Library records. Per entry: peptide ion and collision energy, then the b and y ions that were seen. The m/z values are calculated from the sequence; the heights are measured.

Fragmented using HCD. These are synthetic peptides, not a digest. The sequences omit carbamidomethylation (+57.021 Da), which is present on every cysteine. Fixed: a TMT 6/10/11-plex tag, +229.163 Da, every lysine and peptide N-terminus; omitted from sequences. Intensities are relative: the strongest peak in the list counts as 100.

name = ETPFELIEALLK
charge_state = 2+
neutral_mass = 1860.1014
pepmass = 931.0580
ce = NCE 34
idx;Ion m/z;Relative %;label
1;359.213;65.2;b1+
2;376.276;78.3;y1+
3;460.260;100.0;b2+
4;489.360;47.8;y2+
5;602.444;23.9;y3+
6;673.481;34.8;y4+
7;701.431;2.2;y10++
8;704.382;10.9;b4+
9;751.955;4.3;y11++
10;802.524;32.6;y5+
11;833.424;34.8;b5+
12;915.608;26.1;y6+
13;946.508;30.4;b6+
14;1028.692;19.6;y7+
15;1059.592;17.4;b7+
16;1157.734;6.5;y8+
17;1188.635;17.4;b8+
18;1259.672;15.2;b9+
19;1304.803;2.2;y9+
20;1372.756;13.0;b10+
21;1401.855;37.0;y10+
22;1485.840;8.7;b11+
23;1502.903;8.7;y11+

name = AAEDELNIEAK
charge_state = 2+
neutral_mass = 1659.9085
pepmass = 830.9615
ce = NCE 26
idx;Ion m/z;Relative %;label
1;301.207;40.0;b1+
2;372.244;24.0;b2+
3;376.276;53.0;y1+
4;447.313;84.0;y2+
5;501.287;37.0;b3+
6;576.355;49.0;y3+
7;616.314;100.0;b4+
8;689.440;22.0;y4+
9;745.357;40.0;b5+
10;803.482;36.0;y5+
11;858.441;29.0;b6+
12;916.567;26.0;y6+
13;972.484;34.0;b7+
14;1045.609;55.0;y7+
15;1085.568;25.0;b8+
16;1160.636;22.0;y8+
17;1214.610;38.0;b9+
18;1285.647;18.0;b10+
19;1289.679;11.0;y9+
20;1360.716;20.0;y10+

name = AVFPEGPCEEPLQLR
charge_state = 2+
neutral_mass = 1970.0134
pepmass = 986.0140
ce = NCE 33
idx;Ion m/z;Relative %;label
1;175.119;16.0;y1+
2;288.203;3.0;y2+
3;301.207;72.0;b1+
4;400.276;100.0;b2+
5;416.262;4.0;y3+
6;547.344;88.0;b3+
7;571.287;1.0;y9++
8;599.798;2.0;y10++
9;626.398;50.0;y5+
10;644.397;1.0;b4+
11;712.846;11.0;y12++
12;755.441;17.0;y6+
13;773.440;20.0;b5+
14;786.380;6.0;y13++
15;830.461;13.0;b6+
16;884.484;5.0;y7+
17;1044.514;3.0;y8+
18;1087.544;2.0;b8+
19;1141.567;13.0;y9+
20;1198.589;42.0;y10+
21;1216.587;6.0;b9+
22;1327.631;8.0;y11+
23;1345.630;16.0;b10+
24;1424.684;78.0;y12+
25;1555.766;2.0;b12+
26;1571.752;28.0;y13+
27;1670.821;12.0;y14+
28;1683.825;1.0;b13+

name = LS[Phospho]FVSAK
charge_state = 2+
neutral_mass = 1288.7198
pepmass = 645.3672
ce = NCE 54
idx;Ion m/z;Relative %;label
1;317.210;11.0;y4++
2;343.254;100.0;b1+
3;376.276;91.0;y1+
4;447.313;39.0;y2+
5;534.345;53.0;y3+
6;633.413;10.0;y4+

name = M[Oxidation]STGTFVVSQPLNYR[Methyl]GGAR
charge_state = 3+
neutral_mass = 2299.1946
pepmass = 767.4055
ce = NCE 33
idx;Ion m/z;Relative %;label
1;175.119;95.8;y1+
2;360.199;58.3;y4+
3;377.206;45.8;b1+
4;404.215;25.0;y7++
5;509.283;41.7;y9++
6;565.285;16.7;b3+
7;573.312;25.0;y10++
8;616.828;29.2;y11++
9;666.363;20.8;y12++
10;723.354;54.2;b5+
11;789.431;41.7;y14++
12;807.422;41.7;y7+
13;868.466;54.2;y16++
14;870.423;100.0;b6+
15;918.989;58.3;y17++
16;920.506;16.7;y8+
17;962.505;70.9;y18++
18;969.491;58.3;b7+
19;1017.559;33.3;y9+
20;1063.549;33.3;b18++

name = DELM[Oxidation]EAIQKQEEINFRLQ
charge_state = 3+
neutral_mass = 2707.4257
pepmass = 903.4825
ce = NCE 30
idx;Ion m/z;Relative %;label
1;147.076;33.3;y1+
2;260.160;33.3;y2+
3;345.197;90.9;b1+
4;416.262;27.3;y3+
5;474.240;96.9;b2+
6;563.330;27.3;y4+
7;587.324;45.5;b3+
8;677.373;39.4;y5+
9;766.923;54.5;b9++
10;767.433;87.8;y10++
11;790.457;57.6;y6+
12;830.953;36.3;b10++
13;831.462;100.0;y11++
14;888.004;18.2;y12++
15;895.474;57.6;b11++
16;919.500;57.6;y7+
17;923.523;90.9;y13++
18;934.439;33.3;b6+
19;959.995;54.5;b12++
20;988.044;39.4;y14++
21;1016.537;42.4;b13++
22;1061.562;18.2;y15++
23;1073.559;21.2;b14++
24;1118.104;21.2;y16++
25;1147.093;15.1;b15++
26;1176.601;30.3;y9+
27;1182.625;15.1;y17++

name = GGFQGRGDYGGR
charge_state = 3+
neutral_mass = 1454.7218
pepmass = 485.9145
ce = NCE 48
idx;Ion m/z;Relative %;label
1;175.119;54.0;y1+
2;232.140;9.0;y2+
3;287.192;16.0;b1+
4;289.162;31.0;y3+
5;344.213;78.0;b2+
6;390.691;1.0;y7++
7;416.735;5.0;b6++
8;419.202;4.0;y8++
9;445.246;2.0;b7++
10;452.225;100.0;y4+
11;483.231;1.0;y9++
12;491.282;42.0;b3+
13;502.759;40.0;b8++
14;567.252;5.0;y5+
15;584.291;1.0;b9++
16;585.276;2.0;y11++
17;612.802;2.0;b10++
18;619.340;11.0;b4+
19;624.274;20.0;y6+
20;641.312;2.0;b11++
21;676.362;7.0;b5+

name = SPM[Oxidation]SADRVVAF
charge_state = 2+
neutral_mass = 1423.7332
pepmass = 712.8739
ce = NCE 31
idx;Ion m/z;Relative %;label
1;166.086;10.0;y1+
2;237.123;13.0;y2+
3;317.202;100.0;b1+
4;495.747;15.0;b7++
5;545.282;6.0;b8++
6;554.776;10.0;y10++
7;561.290;6.0;b3+
8;591.361;61.0;y5+
9;594.816;19.0;b9++
10;630.334;24.0;b10++
11;648.322;4.0;b4+
12;719.360;8.0;b5+
13;777.425;20.0;y7+
14;834.386;19.0;b6+
15;864.457;18.0;y8+
16;1011.493;2.0;y9+
17;1089.556;3.0;b8+
18;1108.546;32.0;y10+
19;1188.624;4.0;b9+